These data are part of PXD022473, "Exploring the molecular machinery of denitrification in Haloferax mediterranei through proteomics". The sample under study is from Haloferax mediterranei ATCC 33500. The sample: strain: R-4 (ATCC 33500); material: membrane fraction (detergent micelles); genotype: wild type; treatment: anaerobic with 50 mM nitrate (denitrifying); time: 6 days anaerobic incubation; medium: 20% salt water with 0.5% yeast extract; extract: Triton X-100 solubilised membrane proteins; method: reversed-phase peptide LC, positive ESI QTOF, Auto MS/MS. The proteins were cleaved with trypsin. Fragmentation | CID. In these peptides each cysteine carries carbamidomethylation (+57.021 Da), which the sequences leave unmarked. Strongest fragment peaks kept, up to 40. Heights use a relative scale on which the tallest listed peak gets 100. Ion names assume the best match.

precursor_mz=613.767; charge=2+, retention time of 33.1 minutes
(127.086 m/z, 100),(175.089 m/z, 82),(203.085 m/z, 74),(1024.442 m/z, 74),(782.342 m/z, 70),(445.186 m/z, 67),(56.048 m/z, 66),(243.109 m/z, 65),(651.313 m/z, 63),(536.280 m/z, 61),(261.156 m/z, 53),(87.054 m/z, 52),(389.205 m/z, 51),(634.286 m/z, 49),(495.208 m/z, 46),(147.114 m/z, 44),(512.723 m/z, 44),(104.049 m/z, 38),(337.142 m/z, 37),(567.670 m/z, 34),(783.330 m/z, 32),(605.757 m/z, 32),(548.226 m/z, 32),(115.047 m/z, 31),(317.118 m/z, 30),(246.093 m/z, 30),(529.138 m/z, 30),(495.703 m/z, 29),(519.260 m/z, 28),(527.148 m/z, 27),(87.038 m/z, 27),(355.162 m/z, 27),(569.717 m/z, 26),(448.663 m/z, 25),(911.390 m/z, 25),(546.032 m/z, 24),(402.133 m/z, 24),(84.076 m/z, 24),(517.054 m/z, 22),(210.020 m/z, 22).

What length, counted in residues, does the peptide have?
Peptide length = 10 residues.

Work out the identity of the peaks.
y1 = 147.114 | y2 = 261.156 | y4 = 536.280 | y5 = 651.313 | y6 = 782.342 | y8 = 1024.442 | y8²⁺ = 512.723 | b2 = 203.085 | b4 = 445.186 | y4-NH3 = 519.260 | y5-NH3 = 634.286 | a2 = 175.089 | NQ internal = 243.109 | MN internal = 246.093 | N immonium = 87.054

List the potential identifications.
AMNQMDFQNK
ID confidence: 99%

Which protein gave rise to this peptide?
Large ribosomal subunit protein uL23 (rplW, I3R7Q7), residues 13 to 22.

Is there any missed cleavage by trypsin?
No missed cleavages.

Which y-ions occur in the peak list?
y1, y2, y4, y5, y6 and y8.

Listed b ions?
b2 and b4.